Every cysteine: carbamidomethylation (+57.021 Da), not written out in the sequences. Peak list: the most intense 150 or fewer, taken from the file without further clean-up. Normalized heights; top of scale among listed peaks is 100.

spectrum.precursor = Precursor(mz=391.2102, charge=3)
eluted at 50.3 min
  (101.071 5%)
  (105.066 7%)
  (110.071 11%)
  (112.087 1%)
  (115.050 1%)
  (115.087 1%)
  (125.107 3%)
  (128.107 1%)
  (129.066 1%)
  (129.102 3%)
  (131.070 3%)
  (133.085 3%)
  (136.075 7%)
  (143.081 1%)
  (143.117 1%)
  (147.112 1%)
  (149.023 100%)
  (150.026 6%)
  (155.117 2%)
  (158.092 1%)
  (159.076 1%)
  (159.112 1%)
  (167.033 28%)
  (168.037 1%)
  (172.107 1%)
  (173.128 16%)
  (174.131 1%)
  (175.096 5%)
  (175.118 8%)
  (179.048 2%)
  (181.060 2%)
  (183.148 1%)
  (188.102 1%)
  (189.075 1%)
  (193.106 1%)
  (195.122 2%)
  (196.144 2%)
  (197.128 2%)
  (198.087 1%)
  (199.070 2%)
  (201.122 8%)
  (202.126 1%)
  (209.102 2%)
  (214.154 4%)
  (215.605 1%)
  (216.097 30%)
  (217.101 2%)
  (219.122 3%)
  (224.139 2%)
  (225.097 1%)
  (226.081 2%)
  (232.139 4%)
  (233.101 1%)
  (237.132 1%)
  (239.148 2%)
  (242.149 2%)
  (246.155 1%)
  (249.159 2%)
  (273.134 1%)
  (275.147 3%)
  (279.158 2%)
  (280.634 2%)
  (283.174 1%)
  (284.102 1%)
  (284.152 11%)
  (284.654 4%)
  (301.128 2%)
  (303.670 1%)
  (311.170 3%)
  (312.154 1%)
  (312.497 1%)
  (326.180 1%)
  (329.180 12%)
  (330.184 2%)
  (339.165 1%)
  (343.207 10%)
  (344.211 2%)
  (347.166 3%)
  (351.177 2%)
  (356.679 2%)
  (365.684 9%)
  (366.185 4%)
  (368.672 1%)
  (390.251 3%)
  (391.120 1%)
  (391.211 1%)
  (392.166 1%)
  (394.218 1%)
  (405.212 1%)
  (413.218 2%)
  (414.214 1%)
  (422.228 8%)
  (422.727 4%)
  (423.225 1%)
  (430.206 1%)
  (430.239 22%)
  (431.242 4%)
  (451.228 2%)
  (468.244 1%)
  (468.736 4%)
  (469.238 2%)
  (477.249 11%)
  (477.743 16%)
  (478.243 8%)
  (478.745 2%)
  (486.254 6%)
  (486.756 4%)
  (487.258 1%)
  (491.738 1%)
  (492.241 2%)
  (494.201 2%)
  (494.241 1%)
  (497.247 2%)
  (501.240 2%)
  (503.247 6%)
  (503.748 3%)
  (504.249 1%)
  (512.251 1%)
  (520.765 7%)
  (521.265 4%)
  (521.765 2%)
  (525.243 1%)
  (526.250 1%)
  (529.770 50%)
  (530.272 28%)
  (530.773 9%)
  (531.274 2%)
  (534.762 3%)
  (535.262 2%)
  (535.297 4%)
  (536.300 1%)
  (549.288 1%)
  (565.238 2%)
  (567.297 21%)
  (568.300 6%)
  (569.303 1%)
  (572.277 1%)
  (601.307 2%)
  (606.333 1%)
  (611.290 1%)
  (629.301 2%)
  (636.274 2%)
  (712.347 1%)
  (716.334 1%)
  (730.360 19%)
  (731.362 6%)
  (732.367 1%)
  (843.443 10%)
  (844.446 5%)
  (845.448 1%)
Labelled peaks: 175.118 is y1, 246.155 is y2, 343.207 is y3, 172.107 is y3 2+, 430.239 is y4, 567.297 is y5, 284.152 is y5 2+, 730.360 is y6, 365.684 is y6 2+, 843.443 is y7, 422.228 is y7 2+, 486.254 is y8 2+, 529.770 is y9 2+, 201.122 is b2, 329.180 is b3, 158.092 is y1-NH3, 326.180 is y3-NH3, 549.288 is y5-H2O, 275.147 is y5-H2O 2+, 712.347 is y6-H2O, 356.679 is y6-H2O 2+, 477.249 is y8-H2O 2+, 477.743 is y8-NH3 2+, 520.765 is y9-H2O 2+, 311.170 is b3-H2O, 312.154 is b3-NH3, 173.128 is a2, 391.211 is prec 3+, 188.102 is int(SQ-CO), 198.087 is int(SQ-H2O), 214.154 is int(QL-CO), 216.097 is int(SQ), 225.097 is int(HS), 242.149 is int(QL), 273.134 is int(YH-CO), 301.128 is int(YH), 405.212 is int(QLY), 414.214 is int(LYH), 492.241 is int(SQLY), 501.240 is int(LYHS), 101.071 is imm(Q), 110.071 is imm(H), 112.087 is imm(R-NH3), 136.075 is imm(Y), 174.131 is a2 isotope, 202.126 is b2 isotope, 217.101 is int(SQ) isotope, 284.654 is y5 2+ isotope, 330.184 is b3 isotope, 344.211 is y3 isotope, 366.185 is y6 2+ isotope, 422.727 is y7 2+ isotope, 423.225 is y7 2+ 2nd isotope, 431.242 is y4 isotope, 478.243 is y8-NH3 2+ isotope, 478.745 is y8-NH3 2+ 2nd isotope, 486.756 is y8 2+ isotope, 487.258 is y8 2+ 2nd isotope, 521.265 is y9-H2O 2+ isotope, 521.765 is y9-H2O 2+ 2nd isotope, 530.272 is y9 2+ isotope, 530.773 is y9 2+ 2nd isotope, 531.274 is y9 2+ 3rd isotope, 568.300 is y5 isotope, 569.303 is y5 2nd isotope, 731.362 is y6 isotope, 732.367 is y6 2nd isotope, 844.446 is y7 isotope, 845.448 is y7 2nd isotope
Likeliest peptide: LSQLYHSPAR
Assignment confidence: 99%
Mods: none
Calculated mass: 1170.6146 Da
Matched intensity: 61%
Cleavages seen: 9 of 9
Source protein: ELAV-like protein 1 (ELAVL1, Q15717)
Neutral mass: 1170.609 Da
Residues the ladder does not order: none

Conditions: Source organism: Homo sapiens. Fragmentation method: HCD.